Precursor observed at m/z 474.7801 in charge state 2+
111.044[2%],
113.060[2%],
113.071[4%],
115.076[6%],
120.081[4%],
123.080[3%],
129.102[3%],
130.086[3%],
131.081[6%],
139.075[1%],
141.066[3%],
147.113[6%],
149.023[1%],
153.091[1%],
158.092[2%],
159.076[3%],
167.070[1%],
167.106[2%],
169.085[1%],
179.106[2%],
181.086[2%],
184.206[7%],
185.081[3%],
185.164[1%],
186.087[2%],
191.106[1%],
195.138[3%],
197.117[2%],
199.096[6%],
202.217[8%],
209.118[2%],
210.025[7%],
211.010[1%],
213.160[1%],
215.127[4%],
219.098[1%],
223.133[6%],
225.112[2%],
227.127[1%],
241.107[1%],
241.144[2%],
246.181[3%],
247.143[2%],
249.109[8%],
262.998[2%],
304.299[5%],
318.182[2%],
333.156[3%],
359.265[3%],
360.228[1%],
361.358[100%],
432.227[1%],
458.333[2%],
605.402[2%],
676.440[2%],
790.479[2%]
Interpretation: GTNAFVLVK
Estimated confidence: confident
PTMs: none
Molecular formula: C44H73N11O12
Intensity explained: 17%
Backbone bonds with an ion: 7 of 8
From protein: Large ribosomal subunit protein uL10 (rplJ, Q31QK5)
Position in protein: 79-87
Protein's organism: Synechococcus elongatus
Precursor neutral mass: 947.546 Da
Peaks accounted for: 120.08 immonium F; 129.10 y1-H2O; 130.09 y1-NH3; 131.08 a2; 141.07 b2-H2O; 147.11 y1; 159.08 b2; 246.18 y2; 359.27 y3; 458.33 y4; 605.40 y5; 676.44 y6; 790.48 y7

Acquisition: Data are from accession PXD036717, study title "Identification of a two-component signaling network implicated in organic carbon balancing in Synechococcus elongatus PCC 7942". The sample was prepared from Synechococcus elongatus PCC 7942 = FACHB-805. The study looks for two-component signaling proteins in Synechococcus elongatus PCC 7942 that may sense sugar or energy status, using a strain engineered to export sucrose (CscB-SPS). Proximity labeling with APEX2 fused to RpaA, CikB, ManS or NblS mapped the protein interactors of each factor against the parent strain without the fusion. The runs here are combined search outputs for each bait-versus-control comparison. The sample: strain: PCC 7942; material: cells; genotype: sucrose export strain (CscB-SPS); extract: streptavidin-enriched biotinylated proteins; comparison: ManS-APEX2 bait versus parent strain without fusion. Digested with trypsin. The instrument in this experiment was Q Exactive. Note that fragments of known charge are reported as if singly charged.